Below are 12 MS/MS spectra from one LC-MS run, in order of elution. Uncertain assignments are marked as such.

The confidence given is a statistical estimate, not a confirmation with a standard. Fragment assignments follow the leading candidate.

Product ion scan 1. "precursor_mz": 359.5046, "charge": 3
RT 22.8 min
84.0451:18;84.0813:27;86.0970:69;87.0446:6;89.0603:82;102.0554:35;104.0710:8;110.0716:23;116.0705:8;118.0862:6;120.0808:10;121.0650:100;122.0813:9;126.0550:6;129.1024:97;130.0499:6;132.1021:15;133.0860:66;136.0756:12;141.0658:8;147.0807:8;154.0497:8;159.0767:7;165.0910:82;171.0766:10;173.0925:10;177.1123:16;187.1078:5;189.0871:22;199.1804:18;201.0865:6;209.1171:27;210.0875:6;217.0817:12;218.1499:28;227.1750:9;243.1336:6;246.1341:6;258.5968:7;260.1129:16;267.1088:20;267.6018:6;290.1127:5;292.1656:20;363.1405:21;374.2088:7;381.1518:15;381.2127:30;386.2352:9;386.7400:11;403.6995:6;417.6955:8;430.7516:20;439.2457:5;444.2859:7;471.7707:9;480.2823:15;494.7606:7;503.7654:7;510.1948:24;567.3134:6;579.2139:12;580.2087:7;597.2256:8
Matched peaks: 102.0554 Imm-E | 381.2127 y3 | 218.1499 y2 | 84.0813 Imm-K-NH3 | 510.1948 b4 | 110.0716 Imm-H | 363.1405 b3-H2O | 267.1088 b2 | 84.0451 Imm-E-H2O | 381.1518 b3 | 480.2823 y4 | 579.2139 b5-H2O | 136.0756 Imm-Y | 597.2256 b5 | 567.3134 y5 | 290.1127 b5-H2O 2+
Potential peptides:
- HENESVYKA | secure, 99%
PTMs: none
Elemental formula: C46H69N13O17
Matched intensity: 25%
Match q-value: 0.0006
Observed mass: 1075.492 Da

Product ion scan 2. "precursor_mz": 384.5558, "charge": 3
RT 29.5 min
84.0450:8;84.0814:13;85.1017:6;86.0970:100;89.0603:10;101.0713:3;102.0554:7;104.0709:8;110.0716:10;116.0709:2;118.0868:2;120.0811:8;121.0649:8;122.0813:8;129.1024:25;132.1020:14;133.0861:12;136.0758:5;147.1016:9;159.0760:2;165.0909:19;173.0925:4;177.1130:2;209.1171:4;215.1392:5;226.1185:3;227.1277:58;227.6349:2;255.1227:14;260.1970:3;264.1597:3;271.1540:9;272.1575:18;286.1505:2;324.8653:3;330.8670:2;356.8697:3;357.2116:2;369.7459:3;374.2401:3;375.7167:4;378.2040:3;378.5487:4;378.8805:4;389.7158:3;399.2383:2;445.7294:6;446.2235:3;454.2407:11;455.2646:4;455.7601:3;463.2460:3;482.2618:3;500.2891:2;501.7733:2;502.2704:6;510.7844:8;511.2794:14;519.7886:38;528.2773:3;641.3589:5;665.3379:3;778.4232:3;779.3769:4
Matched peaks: 86.0970 Imm-L/I | 519.7886 y8 2+ | 511.2794 y8-NH3 2+ | 132.1020 y1 | 84.0814 Imm-K-NH3 | 110.0716 Imm-H | 510.7844 b8 2+ | 84.0450 Imm-E-H2O | 102.0554 Imm-E | 502.2704 b8-NH3 2+ | 215.1392 a2 | 641.3589 b5 | 378.8805 precursor-NH3 3+ | 455.2646 y7 2+ | 378.5487 precursor-H2O 3+ | 389.7158 b6 2+ | 528.2773 int. ERIE | 260.1970 y2 | 778.4232 b6 | 374.2401 y3 | 357.2116 y3-NH3 | 399.2383 b3 | 286.1505 int. ER | 501.7733 b8-H2O 2+
Potential peptides:
- IERIEHNKL | secure, 99%
PTMs: none
Elemental formula: C50H86N16O15
Matched intensity: 47%
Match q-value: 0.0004
Observed mass: 1150.646 Da

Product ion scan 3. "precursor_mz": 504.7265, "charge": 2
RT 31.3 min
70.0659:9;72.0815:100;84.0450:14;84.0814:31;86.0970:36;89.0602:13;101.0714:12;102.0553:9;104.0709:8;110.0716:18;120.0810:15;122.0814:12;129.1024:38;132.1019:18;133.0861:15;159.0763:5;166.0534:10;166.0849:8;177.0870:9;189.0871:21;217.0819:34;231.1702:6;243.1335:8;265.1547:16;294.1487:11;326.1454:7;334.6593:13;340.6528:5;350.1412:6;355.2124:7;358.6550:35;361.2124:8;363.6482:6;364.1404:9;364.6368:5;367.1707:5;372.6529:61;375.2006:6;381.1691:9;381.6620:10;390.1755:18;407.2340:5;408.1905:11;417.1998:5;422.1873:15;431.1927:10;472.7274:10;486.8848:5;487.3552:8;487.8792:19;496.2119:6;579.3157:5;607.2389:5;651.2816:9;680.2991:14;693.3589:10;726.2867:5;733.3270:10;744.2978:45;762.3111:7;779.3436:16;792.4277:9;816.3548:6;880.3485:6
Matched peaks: 72.0815 Imm-V | 372.6529 b6 2+ | 744.2978 b6 | 84.0814 Imm-K-NH3 | 110.0716 Imm-H | 265.1547 y2 | 120.0810 Imm-F | 422.1873 b7 2+ | 680.2991 b6-CH4SO | 84.0450 Imm-E-H2O | 472.7274 precursor-CH4SO 2+ | 102.0553 Imm-E | 364.1404 b6-NH3 2+ | 166.0849 y1 | 363.6482 b6-H2O 2+ | 816.3548 y7-CH4SO | 496.2119 precursor-NH3 2+ | 880.3485 y7 | 726.2867 b6-H2O | 607.2389 b5
Potential peptides:
- KDM(ox)ESHVF | secure, 99%
PTMs: oxidation on M3
Elemental formula: C43H65N11O15S
Matched intensity: 43%
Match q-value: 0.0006
Observed mass: 1007.438 Da

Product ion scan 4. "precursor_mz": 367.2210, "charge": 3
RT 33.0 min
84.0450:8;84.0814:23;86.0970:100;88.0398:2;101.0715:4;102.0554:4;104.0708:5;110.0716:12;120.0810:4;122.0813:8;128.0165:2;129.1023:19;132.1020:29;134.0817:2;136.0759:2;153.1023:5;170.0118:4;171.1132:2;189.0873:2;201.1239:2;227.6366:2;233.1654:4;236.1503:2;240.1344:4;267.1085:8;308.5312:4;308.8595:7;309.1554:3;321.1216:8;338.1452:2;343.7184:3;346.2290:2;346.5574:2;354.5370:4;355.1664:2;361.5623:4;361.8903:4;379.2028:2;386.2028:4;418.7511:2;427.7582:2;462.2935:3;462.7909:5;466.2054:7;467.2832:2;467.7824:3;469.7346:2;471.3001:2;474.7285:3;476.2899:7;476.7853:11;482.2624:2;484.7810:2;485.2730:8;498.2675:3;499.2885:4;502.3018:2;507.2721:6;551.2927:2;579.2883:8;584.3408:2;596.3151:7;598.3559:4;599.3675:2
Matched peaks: 86.0970 Imm-L/I | 132.1020 y1 | 84.0814 Imm-K-NH3 | 84.0450 Imm-E-H2O | 485.2730 y4-NH3 | 101.0715 Imm-Q | 386.2028 b3 | 499.2885 b4 | 598.3559 b5 | 102.0554 Imm-E | 240.1344 b2-H2O | 484.7810 b8 2+ | 502.3018 y4 | 482.2624 b4-NH3 | 584.3408 y5-NH3 | 418.7511 b7-H2O 2+ | 427.7582 b7 2+
Potential peptides:
- KEQIVKQNL | secure, 99%
PTMs: none
Elemental formula: C48H86N14O15
Matched intensity: 50%
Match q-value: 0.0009
Observed mass: 1098.641 Da

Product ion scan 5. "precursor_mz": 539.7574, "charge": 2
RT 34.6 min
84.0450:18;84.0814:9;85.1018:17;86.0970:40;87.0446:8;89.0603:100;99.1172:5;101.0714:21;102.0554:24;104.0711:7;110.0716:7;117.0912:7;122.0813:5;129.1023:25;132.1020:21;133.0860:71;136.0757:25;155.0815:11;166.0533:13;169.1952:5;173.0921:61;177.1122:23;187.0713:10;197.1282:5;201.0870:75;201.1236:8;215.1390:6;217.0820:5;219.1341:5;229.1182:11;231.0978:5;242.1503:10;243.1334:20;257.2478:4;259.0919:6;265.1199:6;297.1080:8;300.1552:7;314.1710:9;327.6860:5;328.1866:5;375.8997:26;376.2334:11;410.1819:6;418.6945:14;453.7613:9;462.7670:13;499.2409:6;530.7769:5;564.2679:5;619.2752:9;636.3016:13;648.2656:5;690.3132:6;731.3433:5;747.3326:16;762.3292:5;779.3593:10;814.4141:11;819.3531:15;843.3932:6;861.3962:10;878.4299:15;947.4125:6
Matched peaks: 201.0870 b2 | 173.0921 a2 | 86.0970 Imm-L/I | 102.0554 Imm-E | 101.0714 Imm-Q | 132.1020 y1 | 243.1334 y2-NH3 | 84.0450 Imm-E-H2O | 878.4299 y7 | 819.3531 b7 | 242.1503 y2-H2O | 861.3962 y7-NH3 | 779.3593 y6 | 84.0814 Imm-K-NH3 | 300.1552 b3 | 690.3132 b6 | 947.4125 b8 | 410.1819 b7 2+ | 762.3292 y6-NH3
Potential peptides:
- AEVKDM(ox)EQL | secure, 99%
PTMs: oxidation on M6
Elemental formula: C44H75N11O18S
Matched intensity: 39%
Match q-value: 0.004
Observed mass: 1077.500 Da

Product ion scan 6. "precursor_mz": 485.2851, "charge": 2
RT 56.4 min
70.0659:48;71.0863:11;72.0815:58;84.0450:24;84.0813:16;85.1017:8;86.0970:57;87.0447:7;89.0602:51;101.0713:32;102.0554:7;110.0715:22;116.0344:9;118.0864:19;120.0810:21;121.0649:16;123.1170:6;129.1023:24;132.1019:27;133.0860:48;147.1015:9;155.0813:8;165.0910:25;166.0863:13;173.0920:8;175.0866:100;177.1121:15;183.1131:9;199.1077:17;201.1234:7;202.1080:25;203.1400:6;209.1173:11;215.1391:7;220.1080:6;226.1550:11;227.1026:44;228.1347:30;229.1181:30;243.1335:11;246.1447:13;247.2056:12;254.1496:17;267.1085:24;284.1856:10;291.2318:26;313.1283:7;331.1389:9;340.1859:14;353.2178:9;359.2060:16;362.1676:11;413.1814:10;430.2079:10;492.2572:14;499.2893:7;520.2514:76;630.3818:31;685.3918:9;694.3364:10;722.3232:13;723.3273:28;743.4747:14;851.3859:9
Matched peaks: 86.0970 Imm-L/I | 70.0659 Imm-P | 227.1026 b2 | 101.0713 Imm-Q | 630.3818 y5 | 132.1019 y1 | 84.0450 Imm-E-H2O | 199.1077 a2 | 84.0813 Imm-K-NH3 | 340.1859 b3 | 243.1335 y2-H2O | 102.0554 Imm-E | 499.2893 y4-H2O
Potential peptides:
- PEILKQEI | uncertain, 55%
Observed mass: 968.556 Da

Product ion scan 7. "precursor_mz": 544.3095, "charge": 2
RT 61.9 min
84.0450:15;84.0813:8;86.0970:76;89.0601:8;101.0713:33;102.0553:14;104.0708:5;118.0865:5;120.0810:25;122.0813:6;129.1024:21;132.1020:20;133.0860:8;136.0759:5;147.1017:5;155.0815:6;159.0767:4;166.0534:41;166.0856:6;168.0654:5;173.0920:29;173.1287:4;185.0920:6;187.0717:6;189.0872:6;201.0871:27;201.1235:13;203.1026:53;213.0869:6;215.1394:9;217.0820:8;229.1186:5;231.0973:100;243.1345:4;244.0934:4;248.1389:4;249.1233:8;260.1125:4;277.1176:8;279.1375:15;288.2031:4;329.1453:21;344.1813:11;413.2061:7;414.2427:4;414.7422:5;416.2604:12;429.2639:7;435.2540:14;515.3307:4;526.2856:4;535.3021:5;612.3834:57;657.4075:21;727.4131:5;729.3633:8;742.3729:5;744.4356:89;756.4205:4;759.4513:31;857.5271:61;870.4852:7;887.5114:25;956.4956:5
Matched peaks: 231.0973 b2 | 744.4356 y6 | 86.0970 Imm-L/I | 857.5271 y7 | 203.1026 a2 | 101.0713 Imm-Q | 657.4075 y5 | 132.1020 y1 | 84.0450 Imm-E-H2O | 102.0553 Imm-E | 201.1235 int. IS | 416.2604 y3 | 344.1813 b3 | 215.1394 int. EI-CO | 429.2639 y7 2+ | 413.2061 b4-H2O | 213.0869 b2-H2O | 727.4131 y6-NH3 | 535.3021 precursor-H2O 2+ | 526.2856 b5-H2O | 173.1287 int. IS-CO | 288.2031 y2 | 243.1345 int. EI
Potential peptides:
- TEISLQQRL | secure, 99%
PTMs: none
Elemental formula: C46H82N14O16
Matched intensity: 54%
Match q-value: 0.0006
Observed mass: 1086.604 Da

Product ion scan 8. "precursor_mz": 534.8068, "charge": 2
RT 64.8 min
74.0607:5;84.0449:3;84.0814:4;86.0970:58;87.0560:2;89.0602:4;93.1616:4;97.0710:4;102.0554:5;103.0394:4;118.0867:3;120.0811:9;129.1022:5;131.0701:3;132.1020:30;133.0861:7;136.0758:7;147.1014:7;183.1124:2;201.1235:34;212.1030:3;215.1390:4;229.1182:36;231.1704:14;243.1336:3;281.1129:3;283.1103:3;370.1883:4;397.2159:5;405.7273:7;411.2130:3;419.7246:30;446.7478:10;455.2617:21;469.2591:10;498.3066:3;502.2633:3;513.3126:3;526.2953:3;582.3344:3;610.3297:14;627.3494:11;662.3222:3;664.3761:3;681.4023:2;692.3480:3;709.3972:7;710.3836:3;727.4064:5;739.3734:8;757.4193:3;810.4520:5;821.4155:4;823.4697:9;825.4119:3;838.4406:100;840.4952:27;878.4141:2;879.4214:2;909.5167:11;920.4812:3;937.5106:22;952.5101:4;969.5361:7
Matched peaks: 838.4406 b7 | 86.0970 Imm-L/I | 229.1182 b2 | 201.1235 a2 | 419.7246 b7 2+ | 132.1020 y1 | 840.4952 y7 | 937.5106 b8 | 231.1704 y2 | 909.5167 a8 | 627.3494 b5 | 469.2591 b8 2+ | 823.4697 y7-NH3 | 969.5361 y8 | 709.3972 y6-H2O | 102.0554 Imm-E | 810.4520 a7 | 727.4064 y6 | 821.4155 b7-NH3 | 952.5101 y8-NH3 | 215.1390 int. EL-CO | 243.1336 int. EL | 498.3066 b4 | 710.3836 y6-NH3 | 212.1030 int. PN | 411.2130 b7-NH3 2+ | 84.0449 Imm-E-H2O | 920.4812 b8-NH3 | 526.2953 precursor-NH3 2+ | 87.0560 Imm-N
Potential peptides:
- VELREPNVL | secure, 99%
PTMs: none
Elemental formula: C47H81N13O15
Matched intensity: 73%
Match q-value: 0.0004
Observed mass: 1067.599 Da

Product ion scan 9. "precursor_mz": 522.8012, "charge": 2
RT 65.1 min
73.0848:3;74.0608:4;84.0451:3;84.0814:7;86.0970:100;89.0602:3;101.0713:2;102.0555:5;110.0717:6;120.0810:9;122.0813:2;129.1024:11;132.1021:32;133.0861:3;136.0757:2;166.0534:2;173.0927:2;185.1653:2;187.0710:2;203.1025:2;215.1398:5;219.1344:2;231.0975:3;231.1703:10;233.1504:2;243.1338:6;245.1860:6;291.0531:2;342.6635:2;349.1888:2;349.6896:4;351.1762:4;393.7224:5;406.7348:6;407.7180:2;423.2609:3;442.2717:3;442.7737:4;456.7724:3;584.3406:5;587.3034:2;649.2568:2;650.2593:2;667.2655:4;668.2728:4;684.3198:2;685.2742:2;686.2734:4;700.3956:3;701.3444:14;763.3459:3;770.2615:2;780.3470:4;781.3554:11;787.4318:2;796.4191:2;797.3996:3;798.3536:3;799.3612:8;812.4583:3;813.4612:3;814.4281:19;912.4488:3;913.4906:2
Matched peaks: 86.0970 Imm-L/I | 132.1021 y1 | 814.4281 b7 | 701.3444 b6 | 231.1703 y2 | 84.0814 Imm-K-NH3 | 102.0555 Imm-E | 74.0608 a1 | 351.1762 b6 2+ | 84.0451 Imm-E-H2O | 231.0975 b2 | 797.3996 b7-NH3 | 684.3198 b6-NH3 | 913.4906 b8 | 796.4191 b7-H2O | 203.1025 a2 | 407.7180 b7 2+ | 342.6635 b6-NH3 2+ | 587.3034 b5
Potential peptides:
- TEKEVNIVL | secure, 98%
PTMs: none
Elemental formula: C46H81N11O16
Matched intensity: 56%
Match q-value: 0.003
Observed mass: 1043.588 Da

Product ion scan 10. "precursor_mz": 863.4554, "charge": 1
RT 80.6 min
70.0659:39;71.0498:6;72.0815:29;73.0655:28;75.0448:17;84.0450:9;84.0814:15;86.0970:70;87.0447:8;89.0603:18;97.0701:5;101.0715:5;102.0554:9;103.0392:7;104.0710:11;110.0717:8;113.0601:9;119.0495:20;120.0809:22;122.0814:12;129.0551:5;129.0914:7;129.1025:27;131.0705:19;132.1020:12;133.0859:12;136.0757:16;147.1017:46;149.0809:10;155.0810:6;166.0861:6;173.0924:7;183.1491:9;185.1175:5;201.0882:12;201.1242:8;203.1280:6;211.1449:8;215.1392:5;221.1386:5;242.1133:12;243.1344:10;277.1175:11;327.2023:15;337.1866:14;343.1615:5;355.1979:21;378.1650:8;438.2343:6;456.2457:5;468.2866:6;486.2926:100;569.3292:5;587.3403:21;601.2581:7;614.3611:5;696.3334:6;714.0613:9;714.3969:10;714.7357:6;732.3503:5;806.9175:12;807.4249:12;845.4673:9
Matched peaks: 486.2926 y5 | 86.0970 Imm-L/I | 70.0659 Imm-P | 120.0809 Imm-F | 355.1979 int. PGSI | 587.3403 y6 | 242.1133 int. PGS | 132.1020 y1 | 277.1175 b2 | 84.0450 Imm-E-H2O | 102.0554 Imm-E | 378.1650 b3 | 601.2581 b6-H2O | 468.2866 y5-H2O | 569.3292 y6-H2O | 343.1615 int. TPGS | 732.3503 b7
Potential peptides:
- FETPGSIL | probable, 90%
PTMs: none
Elemental formula: C40H62N8O13
Matched intensity: 40%
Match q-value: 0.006
Observed mass: 862.448 Da

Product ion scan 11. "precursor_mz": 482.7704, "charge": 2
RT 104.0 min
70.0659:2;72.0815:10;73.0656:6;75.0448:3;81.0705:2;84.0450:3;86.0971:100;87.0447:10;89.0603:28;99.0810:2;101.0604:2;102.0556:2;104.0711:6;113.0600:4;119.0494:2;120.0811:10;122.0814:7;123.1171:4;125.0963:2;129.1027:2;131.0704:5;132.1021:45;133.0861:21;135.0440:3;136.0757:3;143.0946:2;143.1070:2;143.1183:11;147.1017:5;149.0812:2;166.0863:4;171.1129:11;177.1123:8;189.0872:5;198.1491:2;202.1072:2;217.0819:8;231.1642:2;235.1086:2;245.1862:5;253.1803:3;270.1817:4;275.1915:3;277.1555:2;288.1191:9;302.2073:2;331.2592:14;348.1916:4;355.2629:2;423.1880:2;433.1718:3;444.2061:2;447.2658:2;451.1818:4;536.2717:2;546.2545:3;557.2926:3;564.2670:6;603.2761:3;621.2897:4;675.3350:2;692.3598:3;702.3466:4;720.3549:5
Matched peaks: 86.0971 Imm-L/I | 132.1021 y1 | 143.1183 int. GL-CO | 171.1129 int. GL | 72.0815 Imm-V | 288.1191 b3 | 217.0819 b2 | 564.2670 b5 | 245.1862 y2 | 720.3549 b7 | 189.0872 a2 | 702.3466 b7-H2O | 348.1916 int. AYL | 451.1818 b4 | 270.1817 int. LVG | 546.2545 b5-H2O | 433.1718 b4-H2O | 692.3598 a7 | 136.0757 Imm-Y | 84.0450 Imm-E-H2O | 235.1086 int. AY | 102.0556 Imm-E | 423.1880 a4 | 536.2717 a5 | 277.1555 int. YL | 302.2073 y3
Potential peptides:
- SEAYLVGLL | favoured, 65%
- TEGYIGVLI | outside chance, 30%
Different peptides fit this precursor.
Observed mass: 963.526 Da

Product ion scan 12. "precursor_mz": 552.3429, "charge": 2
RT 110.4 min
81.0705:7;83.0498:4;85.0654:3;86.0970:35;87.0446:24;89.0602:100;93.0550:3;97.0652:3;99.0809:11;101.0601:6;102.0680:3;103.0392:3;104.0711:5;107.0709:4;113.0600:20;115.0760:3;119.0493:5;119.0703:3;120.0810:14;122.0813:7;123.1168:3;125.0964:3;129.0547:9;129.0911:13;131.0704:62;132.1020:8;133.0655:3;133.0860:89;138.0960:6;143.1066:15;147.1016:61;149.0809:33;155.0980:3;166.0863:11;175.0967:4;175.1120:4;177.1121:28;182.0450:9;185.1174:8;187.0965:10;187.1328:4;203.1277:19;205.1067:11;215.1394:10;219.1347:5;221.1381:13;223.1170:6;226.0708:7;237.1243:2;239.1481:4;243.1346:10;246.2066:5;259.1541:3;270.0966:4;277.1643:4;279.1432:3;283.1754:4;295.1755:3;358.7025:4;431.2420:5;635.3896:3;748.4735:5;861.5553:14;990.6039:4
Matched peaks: 86.0970 Imm-L/I | 120.0810 Imm-F | 861.5553 y7 | 215.1394 a2 | 243.1346 b2 | 132.1020 y1 | 748.4735 y6 | 219.1347 y2 | 990.6039 y8 | 635.3896 y5
Potential peptides:
- IEIIRFLSL | probable, 90%
PTMs: none
Elemental formula: C53H90N12O13
Matched intensity: 13%
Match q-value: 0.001
Observed mass: 1102.671 Da

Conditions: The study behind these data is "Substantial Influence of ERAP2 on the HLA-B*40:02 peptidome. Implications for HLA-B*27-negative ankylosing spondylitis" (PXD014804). Biological source: Homo sapiens. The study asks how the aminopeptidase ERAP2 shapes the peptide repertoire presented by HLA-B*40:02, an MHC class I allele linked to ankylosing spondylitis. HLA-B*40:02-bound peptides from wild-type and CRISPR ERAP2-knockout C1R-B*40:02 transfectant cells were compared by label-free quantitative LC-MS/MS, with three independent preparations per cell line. HLA class I peptides immunopurified from 1x10^9 cells with W6/32 antibody, eluted with 1% TFA, 5 kDa filtered; Reprosil C18-Aqua capillary column, 180 min 7-40% acetonitrile gradient, Q Exactive Plus data-dependent MS/MS. Conditions of this sample: strain: HMy2.C1R transfected with HLA-B*40:02; material: B lymphoblastoid cells; extract: HLA class I-bound peptides (W6/32 immunoaffinity, acid elution). The peptides were not produced by a protease digestion step. The fragments were produced by HCD.